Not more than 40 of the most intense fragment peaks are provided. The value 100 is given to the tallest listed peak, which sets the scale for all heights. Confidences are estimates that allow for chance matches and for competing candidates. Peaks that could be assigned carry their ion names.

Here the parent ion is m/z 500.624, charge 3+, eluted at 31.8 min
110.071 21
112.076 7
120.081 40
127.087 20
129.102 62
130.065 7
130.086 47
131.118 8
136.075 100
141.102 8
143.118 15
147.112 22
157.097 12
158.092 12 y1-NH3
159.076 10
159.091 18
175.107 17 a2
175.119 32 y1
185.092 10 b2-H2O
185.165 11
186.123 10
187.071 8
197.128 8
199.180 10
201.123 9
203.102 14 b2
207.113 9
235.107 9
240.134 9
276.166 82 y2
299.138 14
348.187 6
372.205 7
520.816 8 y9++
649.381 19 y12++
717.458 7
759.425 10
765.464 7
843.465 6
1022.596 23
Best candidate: TTGSIVIARPLDTR
Probability: 90%
Modified residues: none; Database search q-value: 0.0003; Precursor neutral mass: 1498.850 Da; Residues whose order the peaks leave open: G3-I5, V6-D12

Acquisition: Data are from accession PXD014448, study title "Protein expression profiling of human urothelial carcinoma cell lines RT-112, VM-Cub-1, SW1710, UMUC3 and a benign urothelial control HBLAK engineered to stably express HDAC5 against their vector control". This one is from Homo sapiens. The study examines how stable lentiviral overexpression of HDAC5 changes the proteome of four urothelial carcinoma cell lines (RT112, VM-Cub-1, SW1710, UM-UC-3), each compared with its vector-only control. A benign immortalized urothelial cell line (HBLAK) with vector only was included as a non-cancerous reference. The sample: strain: HBLAK; material: cultured cells; genotype: empty vector control; health: benign urothelial; medium: CnT-Prime epithelial culture medium. Protease: trypsin. MS/MS on Q Exactive, fragmentation by HCD.